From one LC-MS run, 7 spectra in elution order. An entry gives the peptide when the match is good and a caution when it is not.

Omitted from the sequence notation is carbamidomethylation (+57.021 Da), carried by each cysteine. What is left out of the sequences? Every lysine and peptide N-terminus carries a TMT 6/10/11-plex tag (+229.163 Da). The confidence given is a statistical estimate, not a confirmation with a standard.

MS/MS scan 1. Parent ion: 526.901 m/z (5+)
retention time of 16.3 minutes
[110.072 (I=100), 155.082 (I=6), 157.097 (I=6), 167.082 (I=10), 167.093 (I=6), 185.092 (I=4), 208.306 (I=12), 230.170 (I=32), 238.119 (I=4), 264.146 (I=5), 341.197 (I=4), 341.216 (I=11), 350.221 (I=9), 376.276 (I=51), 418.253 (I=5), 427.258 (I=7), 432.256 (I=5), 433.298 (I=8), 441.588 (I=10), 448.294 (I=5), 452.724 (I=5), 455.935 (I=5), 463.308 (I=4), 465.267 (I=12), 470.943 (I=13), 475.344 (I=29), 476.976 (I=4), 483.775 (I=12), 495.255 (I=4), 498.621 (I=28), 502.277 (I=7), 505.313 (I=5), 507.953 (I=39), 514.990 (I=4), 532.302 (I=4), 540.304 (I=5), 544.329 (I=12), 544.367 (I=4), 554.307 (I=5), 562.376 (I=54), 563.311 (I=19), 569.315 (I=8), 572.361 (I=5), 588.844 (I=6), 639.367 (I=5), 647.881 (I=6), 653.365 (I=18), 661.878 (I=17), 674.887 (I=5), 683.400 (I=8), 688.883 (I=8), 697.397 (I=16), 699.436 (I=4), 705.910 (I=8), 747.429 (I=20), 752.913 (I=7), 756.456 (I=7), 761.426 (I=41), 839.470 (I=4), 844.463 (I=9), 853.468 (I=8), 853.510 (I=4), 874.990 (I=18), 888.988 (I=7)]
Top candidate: RGQQQRPLEAQPSAPGHSVK via the M+1 peak
Posterior probability: 99%
Alternative assignments: none found
Formula: C107[13C]8H191N35[15N]2O33; Calculated monoisotopic mass: 2628.4614 Da; From protein: Myocardin-related transcription factor B (MRTFB, Q9ULH7)
Peak assignments: 110.072 is immonium H | 155.082 is int PG | 157.097 is int PS-CO | 167.082 is int PS-H2O | 185.092 is int PS | 230.170 is cleaved tag | 341.216 is y4-H2O++ | 350.221 is y4++ | 376.276 is y1 | 418.253 is y6-H2O++ | 427.258 is y6++ | 441.588 is b9+++ | 465.267 is b10+++ | 475.344 is y2 | 483.775 is b6-NH3++ | 507.953 is b11+++ | 532.302 is b7-NH3++ | 540.304 is b12+++ | 544.367 is y3-H2O | 562.376 is y3 | 569.315 is b13+++ | 588.844 is b8-NH3++ | 653.365 is b9-NH3++ | 661.878 is b9++ | 688.883 is b10-NH3++ | 697.397 is b10++ | 699.436 is y4 | 752.913 is b11-NH3++ | 756.456 is y5 | 761.426 is b11++ | 844.463 is b13-H2O++ | 853.468 is b13++ | 853.510 is y6 | 888.988 is b14++

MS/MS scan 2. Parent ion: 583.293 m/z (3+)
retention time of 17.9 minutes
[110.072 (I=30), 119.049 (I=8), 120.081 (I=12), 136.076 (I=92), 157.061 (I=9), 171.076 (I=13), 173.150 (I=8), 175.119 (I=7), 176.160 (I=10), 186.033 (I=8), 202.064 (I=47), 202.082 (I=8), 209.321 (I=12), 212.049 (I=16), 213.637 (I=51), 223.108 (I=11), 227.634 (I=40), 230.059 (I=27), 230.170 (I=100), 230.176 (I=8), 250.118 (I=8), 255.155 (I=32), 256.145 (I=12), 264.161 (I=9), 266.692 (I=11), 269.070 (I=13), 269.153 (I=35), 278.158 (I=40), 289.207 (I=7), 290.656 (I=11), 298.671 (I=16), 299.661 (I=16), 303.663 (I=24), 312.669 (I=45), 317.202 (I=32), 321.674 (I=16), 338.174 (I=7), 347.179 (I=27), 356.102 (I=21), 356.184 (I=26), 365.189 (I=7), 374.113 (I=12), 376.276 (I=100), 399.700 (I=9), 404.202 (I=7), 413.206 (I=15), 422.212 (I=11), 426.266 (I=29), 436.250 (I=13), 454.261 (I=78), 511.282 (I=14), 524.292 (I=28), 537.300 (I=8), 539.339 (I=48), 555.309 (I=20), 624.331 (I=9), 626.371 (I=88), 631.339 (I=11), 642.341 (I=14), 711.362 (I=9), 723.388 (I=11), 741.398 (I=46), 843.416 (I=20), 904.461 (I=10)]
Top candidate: SHTSSNYDSYK via the M+1 peak
Posterior probability: 90%
Alternative assignments: none found
Formula: C70[13C]8H117N17[15N]2O26; Calculated monoisotopic mass: 1745.8626 Da; From protein: Cyclin-dependent kinase 12 (CDK12, Q9NYV4)
Peak assignments: 110.072 is immonium H | 136.076 is immonium Y | 202.082 is int SN | 227.634 is b2++ | 230.170 is cleaved tag | 269.153 is b3-H2O++ | 278.158 is b3++ | 289.207 is a1 | 312.669 is b4-H2O++ | 317.202 is b1 | 321.674 is b4++ | 356.184 is b5-H2O++ | 365.189 is b5++ | 376.276 is y1 | 413.206 is b6-H2O++ | 422.212 is b6++ | 426.266 is a2 | 436.250 is b2-H2O | 454.261 is b2 | 537.300 is b3-H2O | 539.339 is y2 | 555.309 is b3 | 624.331 is b4-H2O | 626.371 is y3 | 642.341 is b4 | 711.362 is b5-H2O | 723.388 is y4-H2O | 741.398 is y4 | 843.416 is b6 | 904.461 is y5

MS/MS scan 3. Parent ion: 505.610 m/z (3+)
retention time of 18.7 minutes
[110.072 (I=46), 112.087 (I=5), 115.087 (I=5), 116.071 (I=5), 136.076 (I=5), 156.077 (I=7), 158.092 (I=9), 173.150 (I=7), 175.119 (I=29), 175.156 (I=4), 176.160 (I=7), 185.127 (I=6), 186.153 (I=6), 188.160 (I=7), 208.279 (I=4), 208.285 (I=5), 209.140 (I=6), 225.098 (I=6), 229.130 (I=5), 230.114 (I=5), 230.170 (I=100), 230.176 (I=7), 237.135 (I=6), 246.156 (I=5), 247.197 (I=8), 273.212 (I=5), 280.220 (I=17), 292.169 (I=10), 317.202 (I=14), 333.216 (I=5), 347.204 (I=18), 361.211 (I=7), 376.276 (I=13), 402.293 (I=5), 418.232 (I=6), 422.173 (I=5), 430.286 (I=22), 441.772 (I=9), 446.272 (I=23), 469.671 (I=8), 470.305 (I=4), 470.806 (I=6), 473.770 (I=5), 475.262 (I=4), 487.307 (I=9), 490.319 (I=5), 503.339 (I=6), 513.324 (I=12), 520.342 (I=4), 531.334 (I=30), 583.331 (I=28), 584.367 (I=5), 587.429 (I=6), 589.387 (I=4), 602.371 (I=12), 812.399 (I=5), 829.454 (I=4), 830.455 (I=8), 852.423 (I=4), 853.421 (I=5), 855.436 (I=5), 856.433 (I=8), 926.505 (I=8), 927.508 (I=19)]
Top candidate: SLTATGGN(+0.98)HVTAR
Posterior probability: 98%
Alternative assignments: none found
Formula: C60[13C]4H108N19[15N]O22; Calculated monoisotopic mass: 1513.8052 Da; From protein: Filamin-C (FLNC, Q14315)
Peak assignments: 110.072 is immonium H | 112.087 is immonium R-NH3 | 158.092 is y1-NH3 | 175.119 is y1 | 209.140 is int HV-CO | 229.130 is y2-NH3 | 230.114 is int ATG | 230.170 is cleaved tag | 237.135 is int HV | 246.156 is y2 | 292.169 is y5++ | 317.202 is b1 | 347.204 is y3 | 402.293 is a2 | 430.286 is b2 | 446.272 is y4 | 503.339 is a3 | 513.324 is b3-H2O | 531.334 is b3 | 583.331 is y5 | 584.367 is b4-H2O | 602.371 is b4 | 812.399 is y8

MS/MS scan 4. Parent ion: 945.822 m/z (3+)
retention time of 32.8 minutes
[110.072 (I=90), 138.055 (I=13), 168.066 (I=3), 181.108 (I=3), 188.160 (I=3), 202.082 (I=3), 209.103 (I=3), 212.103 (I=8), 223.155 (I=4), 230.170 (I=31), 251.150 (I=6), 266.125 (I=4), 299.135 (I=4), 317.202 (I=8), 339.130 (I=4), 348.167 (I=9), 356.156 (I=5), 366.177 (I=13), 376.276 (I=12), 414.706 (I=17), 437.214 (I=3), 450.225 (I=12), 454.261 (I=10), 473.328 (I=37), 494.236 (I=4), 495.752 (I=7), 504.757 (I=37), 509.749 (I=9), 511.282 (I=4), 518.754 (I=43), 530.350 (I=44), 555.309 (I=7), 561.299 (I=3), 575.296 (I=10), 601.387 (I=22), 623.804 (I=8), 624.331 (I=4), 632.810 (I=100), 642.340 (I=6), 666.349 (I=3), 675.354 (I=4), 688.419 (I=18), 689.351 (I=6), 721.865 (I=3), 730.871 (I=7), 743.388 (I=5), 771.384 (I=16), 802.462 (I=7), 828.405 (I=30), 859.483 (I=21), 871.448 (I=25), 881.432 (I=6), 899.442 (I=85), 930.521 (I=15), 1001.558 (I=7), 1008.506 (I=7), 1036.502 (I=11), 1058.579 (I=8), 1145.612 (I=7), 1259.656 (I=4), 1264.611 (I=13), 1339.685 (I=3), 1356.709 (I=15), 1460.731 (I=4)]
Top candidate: SHTSEGAHLDITPNSGAAGNSAGPK via the M+1 peak
Posterior probability: 99%
Alternative assignments: none found
Formula: C113[13C]8H194N34[15N]2O42; Calculated monoisotopic mass: 2833.4360 Da; From protein: Protein NDRG1 (NDRG1, Q92597)
Peak assignments: 110.072 is immonium H | 181.108 is int AH-CO | 202.082 is int NS | 209.103 is int AH | 212.103 is int PN | 223.155 is int HL-CO | 230.170 is cleaved tag | 251.150 is int HL | 266.125 is int GAH | 299.135 is int PNS | 317.202 is b1 | 356.156 is int PNSG | 366.177 is int HLD | 376.276 is y1 | 414.706 is b6++ | 437.214 is int AHLD | 450.225 is b7++ | 454.261 is b2 | 473.328 is y2 | 509.749 is b8-H2O++ | 518.754 is b8++ | 530.350 is y3 | 555.309 is b3 | 575.296 is b9++ | 601.387 is y4 | 623.804 is b10-H2O++ | 624.331 is b4-H2O | 632.810 is b10++ | 642.340 is b4 | 688.419 is y5 | 689.351 is b11++ | 730.871 is b12-H2O++ | 743.388 is a5 | 771.384 is b5 | 802.462 is y6 | 828.405 is b6 | 859.483 is y7 | 871.448 is a7 | 881.432 is b7-H2O | 899.442 is b7 | 930.521 is y8 | 1001.558 is y9 | 1008.506 is a8 | 1036.502 is b8 | 1058.579 is y10 | 1145.612 is y11 | 1259.656 is y12 | 1264.611 is b10 | 1339.685 is y13-NH3 | 1356.709 is y13 | 1460.731 is b12-H2O

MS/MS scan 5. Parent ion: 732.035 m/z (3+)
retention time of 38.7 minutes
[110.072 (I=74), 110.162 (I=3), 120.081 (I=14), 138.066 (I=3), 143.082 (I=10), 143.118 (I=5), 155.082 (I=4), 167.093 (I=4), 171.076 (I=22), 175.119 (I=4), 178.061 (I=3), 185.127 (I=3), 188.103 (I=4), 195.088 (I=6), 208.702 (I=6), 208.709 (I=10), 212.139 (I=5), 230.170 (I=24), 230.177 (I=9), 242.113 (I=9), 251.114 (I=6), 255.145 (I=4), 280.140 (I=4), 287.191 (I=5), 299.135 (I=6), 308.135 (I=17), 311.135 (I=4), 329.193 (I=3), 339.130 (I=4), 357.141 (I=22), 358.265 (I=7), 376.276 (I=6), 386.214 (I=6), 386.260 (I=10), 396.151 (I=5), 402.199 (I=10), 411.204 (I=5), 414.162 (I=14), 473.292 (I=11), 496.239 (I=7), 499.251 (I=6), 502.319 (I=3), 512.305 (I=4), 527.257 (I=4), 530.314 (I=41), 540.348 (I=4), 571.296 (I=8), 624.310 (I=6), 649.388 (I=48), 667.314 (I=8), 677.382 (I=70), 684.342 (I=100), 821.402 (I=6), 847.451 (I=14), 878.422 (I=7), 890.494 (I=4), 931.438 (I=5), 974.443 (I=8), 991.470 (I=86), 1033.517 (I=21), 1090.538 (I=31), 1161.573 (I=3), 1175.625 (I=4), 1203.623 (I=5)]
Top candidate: GVSGFP(+15.99)GADGIP(+15.99)GHP(+15.99)GQGGPR
Posterior probability: 75%
Alternative assignments: none found
Peak assignments: 110.072 is immonium H | 120.081 is immonium F | 143.082 is int P(+15.99)G-CO | 155.082 is int GP | 167.093 is int GH-CO | 171.076 is int P(+15.99)G | 175.119 is y1 | 195.088 is int GH | 230.170 is cleaved tag | 242.113 is int P(+15.99)GA | 251.114 is int HP(+15.99) | 255.145 is y2-NH3 | 287.191 is b1 | 299.135 is int P(+15.99)GQ | 308.135 is int P(+15.99)GH | 329.193 is y3 | 357.141 is int P(+15.99)GAD | 358.265 is a2 | 386.214 is y4 | 386.260 is b2 | 411.204 is y8++ | 414.162 is int P(+15.99)GADG | 473.292 is b3 | 496.239 is y10++ | 502.319 is a4 | 512.305 is b4-H2O | 530.314 is b4 | 571.296 is y6 | 649.388 is a5 | 667.314 is y7-NH3 | 677.382 is b5 | 684.342 is y7 | 821.402 is y8 | 847.451 is b7 | 878.422 is y9 | 974.443 is y10-NH3 | 991.470 is y10 | 1033.517 is b9 | 1090.538 is b10 | 1161.573 is y12 | 1175.625 is a11 | 1203.623 is b11

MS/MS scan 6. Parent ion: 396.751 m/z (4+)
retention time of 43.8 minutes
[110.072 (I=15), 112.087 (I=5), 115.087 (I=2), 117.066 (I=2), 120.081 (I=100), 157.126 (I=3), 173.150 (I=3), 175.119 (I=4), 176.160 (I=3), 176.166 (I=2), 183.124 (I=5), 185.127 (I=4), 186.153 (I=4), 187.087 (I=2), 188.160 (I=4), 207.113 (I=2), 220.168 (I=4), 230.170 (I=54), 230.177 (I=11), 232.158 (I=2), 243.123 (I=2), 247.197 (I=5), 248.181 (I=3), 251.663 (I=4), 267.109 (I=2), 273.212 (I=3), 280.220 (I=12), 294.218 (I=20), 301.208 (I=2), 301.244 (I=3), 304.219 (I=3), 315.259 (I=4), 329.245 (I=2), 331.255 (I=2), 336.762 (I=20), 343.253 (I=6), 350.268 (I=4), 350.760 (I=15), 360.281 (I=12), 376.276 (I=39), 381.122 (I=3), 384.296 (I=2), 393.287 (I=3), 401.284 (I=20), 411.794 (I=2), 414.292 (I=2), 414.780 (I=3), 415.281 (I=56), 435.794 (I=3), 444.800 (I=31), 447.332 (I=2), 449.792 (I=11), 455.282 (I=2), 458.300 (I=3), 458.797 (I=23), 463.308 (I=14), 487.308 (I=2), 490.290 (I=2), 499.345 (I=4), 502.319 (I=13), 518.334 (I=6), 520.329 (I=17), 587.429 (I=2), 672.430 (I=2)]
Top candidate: KIESFGSK via the M+1 peak
Posterior probability: 99%
Alternative assignments: none found
Formula: C64[13C]12H126N13[15N]3O19; Calculated monoisotopic mass: 1581.9699 Da; From protein: Peptidyl-prolyl cis-trans isomerase F, mitochondrial (PPIF, P30405)
Peak assignments: 120.081 is immonium F | 230.170 is cleaved tag | 232.158 is y2++ | 251.663 is y3-H2O++ | 294.218 is b1++ | 350.760 is b2++ | 376.276 is y1 | 415.281 is b3++ | 449.792 is b4-H2O++ | 458.797 is b4++ | 463.308 is y2 | 502.319 is y3-H2O | 520.329 is y3 | 587.429 is b1

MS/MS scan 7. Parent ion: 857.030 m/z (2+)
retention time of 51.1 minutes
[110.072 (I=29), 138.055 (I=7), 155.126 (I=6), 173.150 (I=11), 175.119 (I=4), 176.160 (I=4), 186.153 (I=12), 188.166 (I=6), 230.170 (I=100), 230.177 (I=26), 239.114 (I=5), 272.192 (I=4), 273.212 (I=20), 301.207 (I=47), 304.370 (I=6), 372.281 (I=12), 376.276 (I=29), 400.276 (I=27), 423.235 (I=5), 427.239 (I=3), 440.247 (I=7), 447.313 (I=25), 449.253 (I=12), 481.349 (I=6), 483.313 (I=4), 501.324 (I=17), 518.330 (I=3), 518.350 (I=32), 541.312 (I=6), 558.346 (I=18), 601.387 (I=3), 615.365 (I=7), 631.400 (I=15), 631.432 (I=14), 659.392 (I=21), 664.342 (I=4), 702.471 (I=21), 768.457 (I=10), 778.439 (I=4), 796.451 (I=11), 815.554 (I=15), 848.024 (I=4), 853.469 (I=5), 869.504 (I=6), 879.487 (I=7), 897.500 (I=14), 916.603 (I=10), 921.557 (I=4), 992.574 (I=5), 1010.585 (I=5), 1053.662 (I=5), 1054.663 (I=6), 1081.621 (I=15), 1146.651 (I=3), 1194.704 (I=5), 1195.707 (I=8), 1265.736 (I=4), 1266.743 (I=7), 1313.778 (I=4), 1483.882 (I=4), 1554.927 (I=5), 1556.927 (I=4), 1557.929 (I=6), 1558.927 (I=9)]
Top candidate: AVTGTHTLALAAK via the M+1 peak
Posterior probability: 99%
Alternative assignments: none found
Formula: C71[13C]8H136N18[15N]2O21; Calculated monoisotopic mass: 1711.0398 Da; From protein: Translation initiation factor eIF2B subunit beta (EIF2B2, P49770)
Peak assignments: 110.072 is immonium H | 230.170 is cleaved tag | 239.114 is int TH | 273.212 is a1 | 301.207 is b1 | 372.281 is a2 | 376.276 is y1 | 400.276 is b2 | 423.235 is int HTLA | 440.247 is b7-H2O++ | 447.313 is y2 | 449.253 is b7++ | 483.313 is b3-H2O | 501.324 is b3 | 518.330 is y8-H2O++ | 518.350 is y3 | 541.312 is b9++ | 558.346 is b4 | 631.400 is a5 | 631.432 is y4 | 659.392 is b5 | 702.471 is y5 | 768.457 is a6 | 778.439 is b6-H2O | 796.451 is b6 | 815.554 is y6 | 869.504 is a7 | 879.487 is b7-H2O | 897.500 is b7 | 916.603 is y7 | 992.574 is b8-H2O | 1010.585 is b8 | 1053.662 is y8 | 1054.663 is y8 iso1 | 1081.621 is b9 | 1194.704 is b10 | 1195.707 is b10 iso1 | 1265.736 is b11 | 1266.743 is b11 iso1

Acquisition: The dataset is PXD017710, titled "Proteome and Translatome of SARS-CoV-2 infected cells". The biological source of the sample is Homo sapiens. Conditions of this sample: run type: fraction series; material: cells; fraction: 7. For digestion, trypsin was used. The instrument was Q Exactive HF, and the fragmentation method was HCD.